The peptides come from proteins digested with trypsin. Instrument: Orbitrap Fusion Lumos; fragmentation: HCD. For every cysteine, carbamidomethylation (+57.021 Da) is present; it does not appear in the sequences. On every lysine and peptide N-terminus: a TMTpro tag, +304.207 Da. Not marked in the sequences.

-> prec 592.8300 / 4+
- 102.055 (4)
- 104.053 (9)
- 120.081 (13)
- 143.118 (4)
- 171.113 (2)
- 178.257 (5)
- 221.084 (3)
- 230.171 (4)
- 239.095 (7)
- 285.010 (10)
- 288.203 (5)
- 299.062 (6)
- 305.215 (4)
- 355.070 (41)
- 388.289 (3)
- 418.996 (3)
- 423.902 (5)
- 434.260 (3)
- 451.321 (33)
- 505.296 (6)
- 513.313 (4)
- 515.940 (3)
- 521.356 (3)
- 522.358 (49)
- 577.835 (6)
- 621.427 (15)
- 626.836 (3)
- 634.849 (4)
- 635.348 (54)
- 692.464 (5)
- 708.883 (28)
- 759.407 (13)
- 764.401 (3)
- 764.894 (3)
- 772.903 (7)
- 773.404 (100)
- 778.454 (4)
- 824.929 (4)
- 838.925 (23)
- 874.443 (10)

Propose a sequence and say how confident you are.
RVHVTQEDFEMAVAK
Estimated confidence: high

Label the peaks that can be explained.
{"102.055": "E immonium", "104.053": "M immonium", "120.081": "F immonium", "143.118": "internal-AV-CO", "171.113": "internal-AV", "305.215": "cleaved tag", "423.902": "b8+++", "451.321": "y1", "513.313": "b6++", "515.940": "b10+++", "522.358": "y2", "577.835": "b7++", "621.427": "y3", "626.836": "b8-NH3++", "635.348": "b8++", "692.464": "y4", "708.883": "b9++", "764.401": "b10-H2O++", "764.894": "b10-NH3++", "773.404": "b10++", "838.925": "b11++", "874.443": "b12++"}

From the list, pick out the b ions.
b6, b7, b8, b9, b10, b11 and b12.